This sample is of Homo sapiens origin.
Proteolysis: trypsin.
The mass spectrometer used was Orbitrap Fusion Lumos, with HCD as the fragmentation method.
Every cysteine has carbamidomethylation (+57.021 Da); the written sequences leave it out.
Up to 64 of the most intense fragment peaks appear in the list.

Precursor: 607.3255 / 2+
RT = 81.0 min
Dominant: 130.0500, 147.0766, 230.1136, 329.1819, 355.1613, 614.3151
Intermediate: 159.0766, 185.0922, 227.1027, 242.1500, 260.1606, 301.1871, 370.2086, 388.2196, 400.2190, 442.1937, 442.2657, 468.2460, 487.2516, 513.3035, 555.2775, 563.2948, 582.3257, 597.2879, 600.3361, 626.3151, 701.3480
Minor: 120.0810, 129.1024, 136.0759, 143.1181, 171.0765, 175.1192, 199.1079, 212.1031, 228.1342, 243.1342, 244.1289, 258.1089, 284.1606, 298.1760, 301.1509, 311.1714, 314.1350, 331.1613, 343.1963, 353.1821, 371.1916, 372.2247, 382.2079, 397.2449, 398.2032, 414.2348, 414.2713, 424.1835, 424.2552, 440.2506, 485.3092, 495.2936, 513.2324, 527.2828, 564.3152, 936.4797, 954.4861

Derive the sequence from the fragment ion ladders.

The precursor at m/z 607.3255, charge 2+, has a neutral mass of 1212.636 Da.

We read the y series from the C-terminus, starting from water plus a proton (19.018):
y1 147.0766: +128.0588 = Q
y2 260.1606: +113.0840 = L/I
y3 388.2196: +128.0590 = Q
y5 614.3151: +226.0955 = a gap that may be E + P (this step gives no order)
y6 701.3480: +87.0329 = S
Remaining mass between the last y ion and MH+: 512.30 = an unresolved gap

b ladder, starting at 1.007 for a proton, read from the N-terminus:
b2 159.0766: +158.0693 = a gap that may be A + S, or G + T (this step gives no order)
b3 230.1136: +71.0370 = A
b4 329.1819: +99.0683 = V
b5 442.2657: +113.0838 = L/I
b6 513.3035: +71.0378 = A
b7 600.3361: +87.0326 = S
b? 954.4861: +354.1500 = an unresolved gap
From the end of the b ladder to the whole peptide (MH+, less water): 241.15 = a gap that may be L/I + Q (this step gives no order)

Reading, N- to C-terminus: {158.0693}AVLAS{226.0955}QLQ (unresolved stretches are given as masses). Mass does not tell L from I, so L stands for either.

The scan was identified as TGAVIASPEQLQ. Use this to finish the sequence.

TG accounts for the 158.0693 gap (calc. 158.069).
PE accounts for the 226.0955 gap (calc. 226.095).
The whole peptide comes to 1212.635 Da, against 1212.636 measured.

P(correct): 99%
Assigned peaks: y1-NH3 (130.0500) | y1 (147.0766) | b2 (159.0766) | int. SP (185.0922) | int. PE-CO (199.1079) | b3-H2O (212.1031) | int. PE (227.1027) | int. GAV (228.1342) | b3 (230.1136) | y2-H2O (242.1500) | y2-NH3 (243.1342) | int. EQ (258.1089) | y2 (260.1606) | a4 (301.1871) | b4-H2O (311.1714) | int. SPE (314.1350) | b4 (329.1819) | int. PEQ (355.1613) | y3-H2O (370.2086) | y3-NH3 (371.1916) | y3 (388.2196) | a5 (414.2713) | b5-H2O (424.2552) | int. SPEQ (442.1937) | b5 (442.2657) | int. PEQL (468.2460) | a6 (485.3092) | b6-H2O (495.2936) | b6 (513.3035) | b7-H2O (582.3257) | y5-NH3 (597.2879) | b7 (600.3361) | y5 (614.3151) | y6 (701.3480) | b10-H2O (936.4797) | b10 (954.4861)